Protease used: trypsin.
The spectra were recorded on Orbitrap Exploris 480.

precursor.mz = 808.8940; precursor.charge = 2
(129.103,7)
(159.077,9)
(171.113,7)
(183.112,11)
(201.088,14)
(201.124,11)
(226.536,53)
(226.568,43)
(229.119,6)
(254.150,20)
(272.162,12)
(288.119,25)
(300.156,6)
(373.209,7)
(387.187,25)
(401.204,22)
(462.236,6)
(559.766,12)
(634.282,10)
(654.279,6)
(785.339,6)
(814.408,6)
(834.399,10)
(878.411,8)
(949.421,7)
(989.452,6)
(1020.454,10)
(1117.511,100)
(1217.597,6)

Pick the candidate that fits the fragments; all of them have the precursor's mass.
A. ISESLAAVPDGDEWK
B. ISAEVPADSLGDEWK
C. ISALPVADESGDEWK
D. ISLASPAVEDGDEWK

Answer B: ISAEVPADSLGDEWK. Ion matches (b and y): 3 for A, 9 for B, 4 for C and 3 for D.

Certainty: 0.99
Peak identities: 462.236 -> y3, 634.282 -> y5, 834.399 -> y7, 949.421 -> y8, 1020.454 -> y9, 1117.511 -> y10, 201.124 -> b2, 272.162 -> b3, 401.204 -> b4, 129.103 -> y1-H2O, 183.112 -> b2-H2O, 254.150 -> b3-H2O, 373.209 -> a4, 159.077 -> int(SA), 171.113 -> int(LG), 201.088 -> int(AE), 229.119 -> int(EV), 288.119 -> int(SAE), 300.156 -> int(AEV), 387.187 -> int(SAEV)